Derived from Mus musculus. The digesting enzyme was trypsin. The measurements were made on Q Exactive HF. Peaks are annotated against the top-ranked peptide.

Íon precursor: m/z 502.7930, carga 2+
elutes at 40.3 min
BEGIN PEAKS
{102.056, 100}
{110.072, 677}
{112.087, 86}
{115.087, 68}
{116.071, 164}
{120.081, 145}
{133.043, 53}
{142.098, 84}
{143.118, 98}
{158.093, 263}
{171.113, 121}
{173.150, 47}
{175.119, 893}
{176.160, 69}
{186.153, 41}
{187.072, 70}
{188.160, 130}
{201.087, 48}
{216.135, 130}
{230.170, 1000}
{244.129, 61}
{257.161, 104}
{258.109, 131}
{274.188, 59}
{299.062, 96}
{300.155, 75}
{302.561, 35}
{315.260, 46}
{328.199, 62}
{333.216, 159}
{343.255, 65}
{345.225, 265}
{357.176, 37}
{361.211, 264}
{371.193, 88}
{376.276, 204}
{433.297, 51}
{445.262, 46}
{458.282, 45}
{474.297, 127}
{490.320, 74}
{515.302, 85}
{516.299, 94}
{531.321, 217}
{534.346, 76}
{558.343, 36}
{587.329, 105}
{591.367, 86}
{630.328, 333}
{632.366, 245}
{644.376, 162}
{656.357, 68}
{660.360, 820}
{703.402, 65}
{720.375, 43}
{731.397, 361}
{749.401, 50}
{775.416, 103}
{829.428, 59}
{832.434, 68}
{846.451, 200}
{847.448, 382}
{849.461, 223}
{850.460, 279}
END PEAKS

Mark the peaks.
- 175.119: y1
- 274.188: y2
- 345.225: y3
- 644.376: y6
- 361.211: b1
- 474.297: b2
- 531.321: b3
- 660.360: b4
- 731.397: b5
- 158.093: y1-NH3
- 257.161: y2-NH3
- 328.199: y3-NH3
- 333.216: a1
- 632.366: a4
- 703.402: a5
- 258.109: int GEA
- 300.155: int LGE
- 357.176: int GEAV
- 371.193: int LGEA
- 102.056: imm(E)
- 112.087: imm(R-NH3)
- 230.170: tag ion

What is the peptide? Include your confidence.
[TMT6plex]-MLGEAVR
Reliability: very strong, 98%
Not ruled out: none